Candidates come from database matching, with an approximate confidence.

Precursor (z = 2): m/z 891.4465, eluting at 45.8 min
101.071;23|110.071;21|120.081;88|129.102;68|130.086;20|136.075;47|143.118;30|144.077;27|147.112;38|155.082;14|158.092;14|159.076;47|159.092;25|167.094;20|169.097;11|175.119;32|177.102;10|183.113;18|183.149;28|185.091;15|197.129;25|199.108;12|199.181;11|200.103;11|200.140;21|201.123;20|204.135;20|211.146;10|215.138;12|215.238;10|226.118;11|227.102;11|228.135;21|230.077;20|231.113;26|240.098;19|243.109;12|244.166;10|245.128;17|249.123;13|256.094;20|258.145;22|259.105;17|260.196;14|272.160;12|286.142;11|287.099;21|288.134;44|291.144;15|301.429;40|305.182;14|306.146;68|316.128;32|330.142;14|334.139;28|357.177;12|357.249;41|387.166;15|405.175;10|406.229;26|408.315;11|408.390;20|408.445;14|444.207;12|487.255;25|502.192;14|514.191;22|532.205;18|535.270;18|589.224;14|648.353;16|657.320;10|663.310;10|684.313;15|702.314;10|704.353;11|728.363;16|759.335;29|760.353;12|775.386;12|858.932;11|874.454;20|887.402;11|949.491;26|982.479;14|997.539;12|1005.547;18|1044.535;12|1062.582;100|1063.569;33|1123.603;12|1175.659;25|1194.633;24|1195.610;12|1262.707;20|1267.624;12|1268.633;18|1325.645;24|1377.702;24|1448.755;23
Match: E[+57.0215]FADSLGIPFLETSAK 0.65; alternatively [+57.0215]-EFADSLGIPFLETSAK 0.05
Positional isomers that this scan does not fully resolve.
Measured neutral mass: 1780.878 Da
Matched peaks for the leading candidate:
1062.582	y10+
120.081	F immonium
129.102	y1-H2O+
306.146	a2+
159.076	a1+
147.112	y1+
316.128	b2-H2O+
759.335	b7-H2O+
334.139	b2+
406.229	y4+
1175.659	y11+
487.255	int PFLE
1448.755	y14+
258.145	int SLG
200.140	y2-H2O+
874.454	y8-H2O+
130.086	y1-NH3+
1262.707	y12+
201.123	y2-NH3+
1005.547	y9+
535.270	y5+
648.353	y6+
387.166	b3-H2O+
305.182	y3+
502.192	b4-H2O+
589.224	b5-H2O+
405.175	b3+
702.314	b6-H2O+

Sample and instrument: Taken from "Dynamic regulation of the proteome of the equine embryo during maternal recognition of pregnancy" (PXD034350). Species sampled: Equus caballus. Protease: trypsin. Measured on Q Exactive HF (HCD).